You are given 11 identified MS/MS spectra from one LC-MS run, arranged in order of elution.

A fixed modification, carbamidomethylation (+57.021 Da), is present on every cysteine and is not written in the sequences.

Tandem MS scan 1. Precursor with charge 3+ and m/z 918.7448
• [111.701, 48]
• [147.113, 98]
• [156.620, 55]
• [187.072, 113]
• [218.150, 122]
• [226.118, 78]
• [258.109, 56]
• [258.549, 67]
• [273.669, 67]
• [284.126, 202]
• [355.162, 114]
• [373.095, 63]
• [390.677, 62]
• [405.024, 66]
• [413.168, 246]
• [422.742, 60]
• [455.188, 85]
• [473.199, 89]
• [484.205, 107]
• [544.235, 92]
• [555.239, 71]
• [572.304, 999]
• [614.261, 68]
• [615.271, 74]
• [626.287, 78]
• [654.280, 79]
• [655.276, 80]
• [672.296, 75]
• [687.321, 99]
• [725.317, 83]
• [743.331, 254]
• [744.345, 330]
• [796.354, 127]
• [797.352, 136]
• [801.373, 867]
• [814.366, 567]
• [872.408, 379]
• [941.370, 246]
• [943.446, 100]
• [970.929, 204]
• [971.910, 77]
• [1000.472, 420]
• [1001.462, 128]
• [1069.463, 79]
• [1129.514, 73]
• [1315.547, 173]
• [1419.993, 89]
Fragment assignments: 147.11 -> y1 +K, 218.15 -> y2 +A, 572.30 -> y5 +PQE, 744.35 -> y7 +GD, 801.37 -> y8 +G, 872.41 -> y9 +A, 943.45 -> y10 +A, 1000.47 -> y11 +G, 1129.51 -> y12 +E, 970.93 -> y21 2+, 473.20 -> b6, 672.30 -> b8 +QA, 743.33 -> b9 +A, 814.37 -> b10 +A, 455.19 -> b6-H2O, 654.28 -> b8-H2O, 655.28 -> b8-NH3, 725.32 -> b9-H2O, 796.35 -> b10-H2O, 797.35 -> b10-NH3, 187.07 -> GE internal, 226.12 -> PQ internal, 258.11 -> EQ internal, 284.13 -> PGE internal, 355.16 -> PQE internal, 413.17 -> PGEE internal, 484.21 -> PGEEA internal, 555.24 -> PGEEAA internal
What it could be: {"GAASGEQAAAPGEEAAAGEEGAAGGDPQEAK": "probable, 90%"}
Elemental formula: C110H172N34O49
Calculated monoisotopic mass: 2753.2012 Da
Error: +4.1 ppm
Protein: Myristoylated alanine-rich C-kinase substrate (MARCKS, P29966)
Protein positions: 208-238
Organism: Homo sapiens
Residues the ladder does not order: G1-E6, Q7-A8, P11-E19, G25-D26, P27-E29

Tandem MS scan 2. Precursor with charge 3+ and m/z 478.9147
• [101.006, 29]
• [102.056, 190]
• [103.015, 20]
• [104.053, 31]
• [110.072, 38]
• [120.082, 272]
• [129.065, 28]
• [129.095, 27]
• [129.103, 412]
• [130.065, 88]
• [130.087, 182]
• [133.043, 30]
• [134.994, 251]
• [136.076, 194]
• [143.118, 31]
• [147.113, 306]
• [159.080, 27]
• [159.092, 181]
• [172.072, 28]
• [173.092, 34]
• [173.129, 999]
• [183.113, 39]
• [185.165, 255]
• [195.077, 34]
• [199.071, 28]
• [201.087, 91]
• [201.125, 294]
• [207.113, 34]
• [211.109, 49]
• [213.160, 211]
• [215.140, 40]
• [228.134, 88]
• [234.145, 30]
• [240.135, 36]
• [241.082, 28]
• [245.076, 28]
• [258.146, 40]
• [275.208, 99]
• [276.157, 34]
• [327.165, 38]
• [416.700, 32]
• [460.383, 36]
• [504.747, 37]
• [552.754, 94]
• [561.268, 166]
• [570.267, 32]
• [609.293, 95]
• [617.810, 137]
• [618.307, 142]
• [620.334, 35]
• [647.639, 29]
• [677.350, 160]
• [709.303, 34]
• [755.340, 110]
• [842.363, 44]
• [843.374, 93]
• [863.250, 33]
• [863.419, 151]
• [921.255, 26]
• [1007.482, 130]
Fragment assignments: 147.11 -> y1 +K, 275.21 -> y2 +K, 620.33 -> y5 +SEE, 677.35 -> y6 +G, 863.42 -> y7 +W, 1007.48 -> y9 +GS, 561.27 -> y10 2+ +N, 617.81 -> y11 2+ +L, 201.13 -> b2 +SL, 129.10 -> y1-H2O, 130.09 -> y1-NH3, 258.15 -> y4-H2O 2+, 552.75 -> y10-NH3 2+, 609.29 -> y11-NH3 2+, 183.11 -> b2-H2O, 173.13 -> a2, 172.07 -> NG internal, 228.13 -> LN internal, 102.06 -> imm E, 159.09 -> imm W, 618.31 -> y11 2+ isotope
What it could be: {"SLLNGSWGSEEKK": "confident, 99%"}
Elemental formula: C62H99N17O22
Calculated monoisotopic mass: 1433.7151 Da
Error: +5.0 ppm
Protein: Galectin-4 (LGALS4, P56470)
Protein positions: 250-262
Organism: Homo sapiens
Residues the ladder does not order: S1-L2, G5-S6, S9-E11

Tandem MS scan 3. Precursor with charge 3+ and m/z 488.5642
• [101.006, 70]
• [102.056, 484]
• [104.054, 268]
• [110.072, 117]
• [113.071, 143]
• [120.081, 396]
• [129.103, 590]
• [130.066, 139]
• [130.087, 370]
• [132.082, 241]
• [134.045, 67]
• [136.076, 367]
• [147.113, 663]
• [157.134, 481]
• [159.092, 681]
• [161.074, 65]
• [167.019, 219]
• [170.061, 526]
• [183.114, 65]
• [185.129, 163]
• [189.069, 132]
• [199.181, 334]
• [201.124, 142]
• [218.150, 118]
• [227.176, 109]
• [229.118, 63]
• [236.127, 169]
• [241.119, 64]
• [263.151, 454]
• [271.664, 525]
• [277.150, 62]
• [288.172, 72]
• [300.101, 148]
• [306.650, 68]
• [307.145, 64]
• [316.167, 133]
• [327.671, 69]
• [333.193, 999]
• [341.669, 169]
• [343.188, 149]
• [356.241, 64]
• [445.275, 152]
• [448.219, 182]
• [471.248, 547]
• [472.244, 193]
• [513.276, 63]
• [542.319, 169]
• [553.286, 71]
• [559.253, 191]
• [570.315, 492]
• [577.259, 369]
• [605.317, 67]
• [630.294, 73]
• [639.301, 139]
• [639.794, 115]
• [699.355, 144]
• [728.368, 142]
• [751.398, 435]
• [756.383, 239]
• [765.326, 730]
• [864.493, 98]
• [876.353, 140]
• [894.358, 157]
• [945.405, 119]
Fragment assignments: 147.11 -> y1 +K, 333.19 -> y2 +W, 448.22 -> y3 +D, 577.26 -> y4 +E, 765.33 -> y6 +GM, 639.30 -> y10 2+, 343.19 -> b2 +WR, 471.25 -> b3 +Q, 236.13 -> b3 2+, 570.32 -> b4 +V, 699.36 -> b5 +E, 756.38 -> b6 +G, 129.10 -> y1-H2O, 130.09 -> y1-NH3, 316.17 -> y2-NH3, 559.25 -> y4-H2O, 876.35 -> y7-H2O, 630.29 -> y10-H2O 2+, 553.29 -> b4-NH3, 277.15 -> b4-NH3 2+, 341.67 -> b5-NH3 2+, 542.32 -> a4, 161.07 -> GM-CO internal, 189.07 -> GM internal, 201.12 -> VE-CO internal, 229.12 -> VE internal, 513.28 -> RQVE internal, 102.06 -> imm E, 104.05 -> imm M, 159.09 -> imm W
What it could be: {"WRQVEGMEDWK": "confident, 99%"}
Elemental formula: C65H94N18O19S
Calculated monoisotopic mass: 1462.6663 Da
Error: +3.0 ppm
Protein: Zinc-alpha-2-glycoprotein (AZGP1, P25311)
Protein positions: 74-84
Organism: Homo sapiens
Residues the ladder does not order: none

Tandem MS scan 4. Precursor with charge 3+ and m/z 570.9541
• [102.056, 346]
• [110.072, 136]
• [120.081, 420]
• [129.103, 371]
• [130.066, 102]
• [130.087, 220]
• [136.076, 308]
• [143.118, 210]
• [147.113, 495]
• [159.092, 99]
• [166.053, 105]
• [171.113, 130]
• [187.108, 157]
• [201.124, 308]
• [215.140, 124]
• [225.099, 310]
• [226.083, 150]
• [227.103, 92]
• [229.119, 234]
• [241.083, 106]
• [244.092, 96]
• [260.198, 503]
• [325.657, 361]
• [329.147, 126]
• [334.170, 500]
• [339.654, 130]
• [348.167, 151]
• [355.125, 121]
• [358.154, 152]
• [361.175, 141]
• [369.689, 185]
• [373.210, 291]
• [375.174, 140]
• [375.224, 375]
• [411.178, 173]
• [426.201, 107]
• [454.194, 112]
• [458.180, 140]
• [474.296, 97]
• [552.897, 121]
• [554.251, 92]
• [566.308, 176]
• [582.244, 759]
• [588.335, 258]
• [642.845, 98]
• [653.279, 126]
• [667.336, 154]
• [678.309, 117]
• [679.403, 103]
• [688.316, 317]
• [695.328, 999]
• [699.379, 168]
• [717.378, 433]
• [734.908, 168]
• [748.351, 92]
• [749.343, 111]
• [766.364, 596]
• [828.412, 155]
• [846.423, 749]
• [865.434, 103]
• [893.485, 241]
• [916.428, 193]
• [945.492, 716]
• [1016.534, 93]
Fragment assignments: 147.11 -> y1 +K, 260.20 -> y2 +L, 375.22 -> y3 +D, 474.30 -> y4 +V, 588.34 -> y5 +N, 717.38 -> y6 +E, 846.42 -> y7 +E, 945.49 -> y8 +V, 1016.53 -> y9 +A, 225.10 -> b2 +SH, 411.18 -> b3 +W, 582.24 -> b5 +GN, 695.33 -> b6 +I, 348.17 -> b6 2+, 766.36 -> b7 +A, 865.43 -> b8 +V, 129.10 -> y1-H2O, 130.09 -> y1-NH3, 828.41 -> y7-H2O, 339.65 -> b6-NH3 2+, 748.35 -> b7-H2O, 749.34 -> b7-NH3, 375.17 -> b7-NH3 2+, 554.25 -> a5, 667.34 -> a6, 143.12 -> AV-CO internal, 171.11 -> AV internal, 201.12 -> VE-CO internal, 226.08 -> EN-H2O internal, 229.12 -> VE internal, 244.09 -> EN internal, 329.15 -> NVD internal, 358.15 -> WGN internal, 102.06 -> imm E, 110.07 -> imm H, 159.09 -> imm W
What it could be: {"SHWGNIAVEENVDLK": "confident, 99%"}
Elemental formula: C75H115N21O25
Calculated monoisotopic mass: 1709.8373 Da
Error: +1.9 ppm
Protein: Dolichyl-diphosphooligosaccharide--protein glycosyltransferase subunit 1 (RPN1, P04843)
Protein positions: 237-251
Organism: Homo sapiens
Residues the ladder does not order: S1-H2, G4-N5

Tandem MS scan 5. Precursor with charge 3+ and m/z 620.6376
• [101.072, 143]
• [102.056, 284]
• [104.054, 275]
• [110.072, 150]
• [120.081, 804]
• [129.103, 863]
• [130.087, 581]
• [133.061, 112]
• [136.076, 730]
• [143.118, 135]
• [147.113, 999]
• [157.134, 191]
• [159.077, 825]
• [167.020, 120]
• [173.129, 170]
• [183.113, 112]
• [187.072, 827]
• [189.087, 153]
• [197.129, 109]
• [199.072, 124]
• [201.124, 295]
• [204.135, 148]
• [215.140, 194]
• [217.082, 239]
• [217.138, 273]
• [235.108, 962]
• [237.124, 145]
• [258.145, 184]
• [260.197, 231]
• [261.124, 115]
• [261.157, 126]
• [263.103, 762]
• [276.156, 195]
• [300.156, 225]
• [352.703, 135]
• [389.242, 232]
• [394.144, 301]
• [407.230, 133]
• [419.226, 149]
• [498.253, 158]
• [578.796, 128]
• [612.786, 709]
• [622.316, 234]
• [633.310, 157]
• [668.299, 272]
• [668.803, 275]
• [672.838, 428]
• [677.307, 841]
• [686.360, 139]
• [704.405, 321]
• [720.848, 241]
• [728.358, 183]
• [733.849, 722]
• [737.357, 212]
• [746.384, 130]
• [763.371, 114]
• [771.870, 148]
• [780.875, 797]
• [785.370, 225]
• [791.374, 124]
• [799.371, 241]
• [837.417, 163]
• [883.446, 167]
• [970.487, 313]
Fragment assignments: 147.11 -> y1 +K, 276.16 -> y2 +E, 389.24 -> y3 +L, 633.31 -> y5 +ED, 883.45 -> y7 +HI, 970.49 -> y8 +S, 578.80 -> y10 2+ +SV, 622.32 -> y11 2+ +S, 672.84 -> y12 2+ +T, 737.36 -> y13 2+ +E, 780.88 -> y14 2+ +S, 837.42 -> y15 2+ +L, 187.07 -> b2 +DA, 300.16 -> b3 +L, 129.10 -> y1-H2O, 130.09 -> y1-NH3, 258.15 -> y2-H2O, 728.36 -> y13-H2O 2+, 771.87 -> y14-H2O 2+, 159.08 -> a2, 102.06 -> imm E, 110.07 -> imm H
What it could be: {"DALSETSSVSHIEDLEK": "confident, 99%"}
Elemental formula: C77H126N20O33
Calculated monoisotopic mass: 1858.8796 Da
Error: +6.1 ppm
Protein: Pyridoxal-dependent decarboxylase domain-containing protein 1 (PDXDC1, Q6P996)
Protein positions: 715-731
Organism: Homo sapiens
Residues the ladder does not order: D1-A2, S8-V9, H11-I12, E13-D14

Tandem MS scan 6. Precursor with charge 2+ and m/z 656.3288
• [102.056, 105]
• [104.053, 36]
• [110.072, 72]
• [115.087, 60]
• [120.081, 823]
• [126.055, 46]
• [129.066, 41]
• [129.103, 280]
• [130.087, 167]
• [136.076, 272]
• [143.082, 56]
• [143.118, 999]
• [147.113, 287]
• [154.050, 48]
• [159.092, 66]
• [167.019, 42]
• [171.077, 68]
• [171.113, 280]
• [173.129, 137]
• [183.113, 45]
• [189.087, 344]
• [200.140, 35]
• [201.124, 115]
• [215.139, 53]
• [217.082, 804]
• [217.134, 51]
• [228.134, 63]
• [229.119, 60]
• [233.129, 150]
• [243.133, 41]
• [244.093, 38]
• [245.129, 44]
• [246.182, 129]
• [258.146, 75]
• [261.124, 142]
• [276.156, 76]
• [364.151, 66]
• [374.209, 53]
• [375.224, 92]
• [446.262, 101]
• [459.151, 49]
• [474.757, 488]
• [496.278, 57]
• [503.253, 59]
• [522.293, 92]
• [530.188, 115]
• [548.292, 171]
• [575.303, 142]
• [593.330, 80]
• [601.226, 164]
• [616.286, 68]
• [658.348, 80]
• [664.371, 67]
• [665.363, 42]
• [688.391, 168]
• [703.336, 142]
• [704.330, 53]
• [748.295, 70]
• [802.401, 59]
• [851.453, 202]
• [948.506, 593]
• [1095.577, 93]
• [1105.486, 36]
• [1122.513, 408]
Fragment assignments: 147.11 -> y1 +K, 246.18 -> y2 +V, 375.22 -> y3 +E, 446.26 -> y4 +A, 575.30 -> y5 +E, 688.39 -> y6 +I, 851.45 -> y7 +Y, 948.51 -> y8 +P, 474.76 -> y8 2+, 1095.58 -> y9 +F, 548.29 -> y9 2+, 217.08 -> b2 +SE, 364.15 -> b3 +F, 129.10 -> y1-H2O, 130.09 -> y1-NH3, 189.09 -> a2, 201.12 -> EV-CO internal, 215.14 -> IE-CO internal, 217.13 -> FP-CO internal, 229.12 -> EV internal, 233.13 -> PY-CO internal, 243.13 -> IE internal, 245.13 -> FP internal, 261.12 -> PY internal, 374.21 -> PYI internal, 503.25 -> PYIE internal, 703.34 -> PYIEAE internal, 102.06 -> imm E, 120.08 -> imm F, 136.08 -> imm Y
What it could be: {"SEFPYIEAEVK": "confident, 99%"}
Elemental formula: C61H90N12O20
Calculated monoisotopic mass: 1310.6394 Da
Error: +2.8 ppm
Protein: Glycerol-3-phosphate dehydrogenase, mitochondrial (GPD2, P43304)
Protein positions: 528-538
Organism: Homo sapiens
Residues the ladder does not order: S1-E2

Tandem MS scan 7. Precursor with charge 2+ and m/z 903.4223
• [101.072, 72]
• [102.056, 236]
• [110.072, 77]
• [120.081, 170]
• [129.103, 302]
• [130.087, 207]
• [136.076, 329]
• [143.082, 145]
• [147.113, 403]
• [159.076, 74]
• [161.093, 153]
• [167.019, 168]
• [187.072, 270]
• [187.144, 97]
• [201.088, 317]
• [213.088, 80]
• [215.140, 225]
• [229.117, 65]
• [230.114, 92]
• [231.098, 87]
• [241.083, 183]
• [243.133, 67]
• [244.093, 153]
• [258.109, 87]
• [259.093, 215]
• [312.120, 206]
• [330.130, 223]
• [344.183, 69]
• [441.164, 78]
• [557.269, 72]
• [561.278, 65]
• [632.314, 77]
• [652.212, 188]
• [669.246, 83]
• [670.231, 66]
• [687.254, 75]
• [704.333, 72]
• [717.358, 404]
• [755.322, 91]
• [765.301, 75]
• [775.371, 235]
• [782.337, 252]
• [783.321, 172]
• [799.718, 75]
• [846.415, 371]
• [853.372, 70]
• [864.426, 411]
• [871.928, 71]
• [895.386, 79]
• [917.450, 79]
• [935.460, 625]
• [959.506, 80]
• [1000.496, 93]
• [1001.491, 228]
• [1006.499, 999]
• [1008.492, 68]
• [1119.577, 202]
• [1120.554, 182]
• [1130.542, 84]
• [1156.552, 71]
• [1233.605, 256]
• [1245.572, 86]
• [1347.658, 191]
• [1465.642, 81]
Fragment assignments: 161.09 -> y2 +AA, 717.36 -> y7, 864.43 -> y8 +F, 935.46 -> y9 +A, 1006.50 -> y10 +A, 1119.58 -> y11 +L, 1233.61 -> y12 +N, 1347.66 -> y13 +N, 259.09 -> b2 +EE, 330.13 -> b3 +A, 687.25 -> b6 +ENN, 1245.57 -> b11, 143.08 -> y2-H2O, 258.11 -> y3-H2O, 846.42 -> y8-H2O, 917.45 -> y9-H2O, 241.08 -> b2-H2O, 312.12 -> b3-H2O, 441.16 -> b4-H2O, 669.25 -> b6-H2O, 670.23 -> b6-NH3, 782.34 -> b7-H2O, 783.32 -> b7-NH3, 853.37 -> b8-H2O, 102.06 -> a1, 231.10 -> a2, 159.08 -> AD-CO internal, 187.07 -> AD internal, 201.09 -> EA internal, 244.09 -> EN internal, 120.08 -> imm F
What it could be: {"EEAENNLAAFRADVDAA": "confident, 99%"}
Elemental formula: C75H116N22O30
Calculated monoisotopic mass: 1804.8228 Da
Error: +4.0 ppm
Protein: Desmin (DES, P17661)
Protein positions: 202-218
Organism: Homo sapiens
Residues the ladder does not order: A12-D15

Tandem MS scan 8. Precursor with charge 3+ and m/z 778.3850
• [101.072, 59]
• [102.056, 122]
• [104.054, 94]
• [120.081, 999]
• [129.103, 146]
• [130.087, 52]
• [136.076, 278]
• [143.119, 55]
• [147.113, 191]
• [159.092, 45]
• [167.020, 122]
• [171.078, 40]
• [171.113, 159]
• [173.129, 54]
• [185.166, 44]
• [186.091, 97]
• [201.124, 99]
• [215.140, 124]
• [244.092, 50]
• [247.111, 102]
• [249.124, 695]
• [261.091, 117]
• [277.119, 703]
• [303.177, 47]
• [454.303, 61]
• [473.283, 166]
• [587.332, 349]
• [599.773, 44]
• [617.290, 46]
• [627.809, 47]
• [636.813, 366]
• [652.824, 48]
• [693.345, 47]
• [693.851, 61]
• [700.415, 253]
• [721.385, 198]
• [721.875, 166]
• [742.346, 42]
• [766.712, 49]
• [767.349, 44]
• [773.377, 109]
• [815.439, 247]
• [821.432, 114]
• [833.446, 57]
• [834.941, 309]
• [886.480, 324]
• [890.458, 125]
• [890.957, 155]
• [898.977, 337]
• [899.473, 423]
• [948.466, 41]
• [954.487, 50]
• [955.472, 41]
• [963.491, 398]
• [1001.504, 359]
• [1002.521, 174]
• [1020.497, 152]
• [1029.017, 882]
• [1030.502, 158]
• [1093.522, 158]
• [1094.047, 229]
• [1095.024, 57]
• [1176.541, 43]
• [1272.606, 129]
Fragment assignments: 303.18 -> y2 +RQ, 473.28 -> y4 +GL, 587.33 -> y5 +N, 700.42 -> y6 +I, 815.44 -> y7 +D, 886.48 -> y8 +A, 1001.50 -> y9 +D, 721.39 -> y13 2+, 834.94 -> y15 2+ +NL, 898.98 -> y16 2+ +Q, 963.49 -> y17 2+ +E, 1029.02 -> y18 2+ +M, 1093.52 -> y19 2+ +E, 277.12 -> b2 +FE, 1176.54 -> b9, 617.29 -> b10 2+ +G, 1094.05 -> b19 2+, 890.46 -> y16-NH3 2+, 954.49 -> y17-H2O 2+, 1020.50 -> y18-NH3 2+, 249.12 -> a2, 143.12 -> GL-CO internal, 171.11 -> GL internal, 261.09 -> EM internal, 101.07 -> imm Q, 102.06 -> imm E, 104.05 -> imm M, 120.08 -> imm F, 890.96 -> y16-NH3 2+ isotope, 899.47 -> y16 2+ isotope
What it could be: {"FEMEQNLRQGVDADINGLRQ": "confident, 99%"}
Elemental formula: C97H157N31O34S
Calculated monoisotopic mass: 2332.1230 Da
Error: +4.4 ppm
Protein: Keratin, type I cytoskeletal 9 (KRT9, P35527)
Protein positions: 243-262
Organism: Homo sapiens
Residues the ladder does not order: N6-L7, R8-Q9, G17-L18

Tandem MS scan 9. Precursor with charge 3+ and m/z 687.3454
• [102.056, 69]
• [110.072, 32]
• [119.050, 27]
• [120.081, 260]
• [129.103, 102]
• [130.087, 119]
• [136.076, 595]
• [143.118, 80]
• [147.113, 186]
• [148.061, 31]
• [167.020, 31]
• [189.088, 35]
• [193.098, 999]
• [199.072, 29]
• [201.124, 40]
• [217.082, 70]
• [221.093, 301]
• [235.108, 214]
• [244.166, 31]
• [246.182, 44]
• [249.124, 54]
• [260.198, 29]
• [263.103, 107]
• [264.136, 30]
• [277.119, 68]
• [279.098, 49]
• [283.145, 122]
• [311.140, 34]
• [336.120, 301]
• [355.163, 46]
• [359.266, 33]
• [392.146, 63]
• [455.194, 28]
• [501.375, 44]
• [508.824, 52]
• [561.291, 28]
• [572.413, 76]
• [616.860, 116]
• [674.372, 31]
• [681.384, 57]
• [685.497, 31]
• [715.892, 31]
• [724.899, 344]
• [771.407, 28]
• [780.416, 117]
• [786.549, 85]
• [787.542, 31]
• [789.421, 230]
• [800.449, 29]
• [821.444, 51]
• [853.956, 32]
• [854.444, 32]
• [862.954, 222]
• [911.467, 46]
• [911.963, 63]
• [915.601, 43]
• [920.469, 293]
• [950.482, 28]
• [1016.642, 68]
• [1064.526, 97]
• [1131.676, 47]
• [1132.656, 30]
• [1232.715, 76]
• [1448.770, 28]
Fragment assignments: 147.11 -> y1 +K, 260.20 -> y2 +I, 501.38 -> y4 +KL, 572.41 -> y5 +A, 685.50 -> y6 +I, 786.55 -> y7 +T, 915.60 -> y8 +E, 1016.64 -> y9 +T, 508.82 -> y9 2+, 1131.68 -> y10 +D, 1232.72 -> y11 +T, 616.86 -> y11 2+, 681.38 -> y12 2+ +E, 724.90 -> y13 2+ +S, 789.42 -> y14 2+ +E, 862.95 -> y15 2+ +F, 336.12 -> b2 +(carb)-YE, 129.10 -> y1-H2O, 130.09 -> y1-NH3, 715.89 -> y13-H2O 2+, 780.42 -> y14-H2O 2+, 853.96 -> y15-H2O 2+, 854.44 -> y15-NH3 2+, 455.19 -> a3, 189.09 -> ES-CO internal, 199.07 -> ES-H2O internal, 217.08 -> ES internal, 249.12 -> EF-CO internal, 277.12 -> EF internal, 102.06 -> imm E, 120.08 -> imm F, 136.08 -> imm Y
What it could be: {"(carb)-YEFESETDTETIAKLIK": "confident, 99%"}
Elemental formula: C91H142N20O34
Calculated monoisotopic mass: 2058.9997 Da
Error: +7.1 ppm
Protein: Glutamine--fructose-6-phosphate aminotransferase [isomerizing] 2 (GFPT2, O94808)
Protein positions: 138-154
Organism: Homo sapiens
Residues the ladder does not order: Y1-E2, K14-L15

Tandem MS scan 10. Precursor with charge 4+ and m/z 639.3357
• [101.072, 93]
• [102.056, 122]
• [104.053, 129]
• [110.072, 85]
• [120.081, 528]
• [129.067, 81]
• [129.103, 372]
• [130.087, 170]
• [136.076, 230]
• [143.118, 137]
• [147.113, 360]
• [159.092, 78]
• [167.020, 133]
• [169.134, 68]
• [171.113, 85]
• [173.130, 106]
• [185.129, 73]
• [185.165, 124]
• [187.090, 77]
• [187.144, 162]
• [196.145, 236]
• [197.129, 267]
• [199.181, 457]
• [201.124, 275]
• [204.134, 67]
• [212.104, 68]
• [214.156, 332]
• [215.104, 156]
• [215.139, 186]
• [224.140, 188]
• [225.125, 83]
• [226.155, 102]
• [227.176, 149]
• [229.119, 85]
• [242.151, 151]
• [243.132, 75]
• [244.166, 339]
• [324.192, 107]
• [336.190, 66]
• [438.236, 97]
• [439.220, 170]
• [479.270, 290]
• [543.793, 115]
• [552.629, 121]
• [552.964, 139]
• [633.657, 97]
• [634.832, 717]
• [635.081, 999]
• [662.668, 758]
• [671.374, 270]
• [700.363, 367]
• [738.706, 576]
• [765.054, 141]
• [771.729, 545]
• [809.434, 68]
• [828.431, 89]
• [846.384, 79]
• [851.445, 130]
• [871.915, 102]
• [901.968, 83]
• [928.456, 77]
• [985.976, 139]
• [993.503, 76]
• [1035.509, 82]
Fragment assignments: 147.11 -> y1 +K, 244.17 -> y2 +P, 479.27 -> y9 2+, 543.79 -> y10 2+ +E, 828.43 -> y15 2+, 552.63 -> y15 3+, 633.66 -> y17 3+ +QD, 993.50 -> y18 2+ +S, 662.67 -> y18 3+, 700.36 -> y19 3+ +I, 738.71 -> y20 3+ +D, 771.73 -> y21 3+ +V, 242.15 -> b2 +QL, 129.10 -> y1-H2O, 130.09 -> y1-NH3, 226.16 -> y2-H2O, 224.14 -> b2-H2O, 225.13 -> b2-NH3, 324.19 -> b3-NH3, 438.24 -> b4-H2O, 439.22 -> b4-NH3, 101.07 -> a1, 214.16 -> a2, 634.83 -> precursor-H2O 4+, 635.08 -> precursor-NH3 4+, 129.07 -> AG internal, 173.13 -> IS-CO internal, 185.13 -> AL internal, 201.12 -> IS internal, 212.10 -> NP internal, 215.10 -> VD internal, 229.12 -> DI internal, 102.06 -> imm E, 104.05 -> imm M, 552.96 -> y15 3+ isotope
What it could be: {"QLVDISQDNALRDEMRALAGNPK": "confident, 99%"}
Elemental formula: C106H180N34O37S
Calculated monoisotopic mass: 2553.2969 Da
Error: +6.6 ppm
Protein: SH3 domain-binding glutamic acid-rich-like protein 3 (SH3BGRL3, Q9H299)
Protein positions: 36-58
Organism: Homo sapiens
Residues the ladder does not order: Q1-L2, Q7-D8, N9-D13, M15-N21

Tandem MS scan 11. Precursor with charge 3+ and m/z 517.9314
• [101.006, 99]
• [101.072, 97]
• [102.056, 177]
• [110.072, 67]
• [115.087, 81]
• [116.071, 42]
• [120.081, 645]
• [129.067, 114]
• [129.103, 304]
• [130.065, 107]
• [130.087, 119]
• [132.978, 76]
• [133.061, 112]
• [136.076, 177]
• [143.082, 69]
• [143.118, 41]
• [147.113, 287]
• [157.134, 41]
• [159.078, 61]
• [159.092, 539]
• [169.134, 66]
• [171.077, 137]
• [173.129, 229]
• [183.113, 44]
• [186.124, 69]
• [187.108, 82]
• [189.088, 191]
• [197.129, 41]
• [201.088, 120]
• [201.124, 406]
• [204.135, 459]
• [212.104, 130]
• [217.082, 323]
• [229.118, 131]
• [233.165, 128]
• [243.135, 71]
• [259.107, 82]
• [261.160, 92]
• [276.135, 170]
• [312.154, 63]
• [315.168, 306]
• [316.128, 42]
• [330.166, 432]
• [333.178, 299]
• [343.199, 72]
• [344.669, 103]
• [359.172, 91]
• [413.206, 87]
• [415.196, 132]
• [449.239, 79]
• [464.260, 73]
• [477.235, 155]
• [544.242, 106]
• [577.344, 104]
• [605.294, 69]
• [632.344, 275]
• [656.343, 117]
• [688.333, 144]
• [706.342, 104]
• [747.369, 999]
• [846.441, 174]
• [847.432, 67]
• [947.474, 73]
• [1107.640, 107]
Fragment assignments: 147.11 -> y1 +K, 204.14 -> y2 +G, 333.18 -> y3 +E, 632.34 -> y5 +LW, 747.37 -> y6 +D, 846.44 -> y7 +V, 217.08 -> b2 +TD, 330.17 -> b3 +I, 477.24 -> b4 +F, 605.29 -> b5 +Q, 706.34 -> b6 +T, 129.10 -> y1-H2O, 130.09 -> y1-NH3, 186.12 -> y2-H2O, 187.11 -> y2-NH3, 315.17 -> y3-H2O, 312.15 -> b3-H2O, 688.33 -> b6-H2O, 189.09 -> a2, 449.24 -> a4, 173.13 -> TV-CO internal, 183.11 -> TV-H2O internal, 201.12 -> TV internal, 229.12 -> DI internal, 233.17 -> IF-CO internal, 261.16 -> IF internal, 276.14 -> FQ internal, 316.13 -> WE internal, 415.20 -> DLW internal, 544.24 -> DLWE internal, 101.07 -> imm Q, 102.06 -> imm E, 120.08 -> imm F, 159.09 -> imm W
What it could be: {"TDIFQTVDLWEGK": "confident, 99%"}
Elemental formula: C71H106N16O23
Calculated monoisotopic mass: 1550.7617 Da
Error: +6.9 ppm
Residues the ladder does not order: T1-D2, L9-W10

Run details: The sample under study is from Homo sapiens. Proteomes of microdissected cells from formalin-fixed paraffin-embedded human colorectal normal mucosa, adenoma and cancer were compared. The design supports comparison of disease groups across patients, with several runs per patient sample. Sample conditions: material: colorectal tissue, microdissected cells (FFPE); clinical group: normal mucosa. Precursor fragmentation: HCD.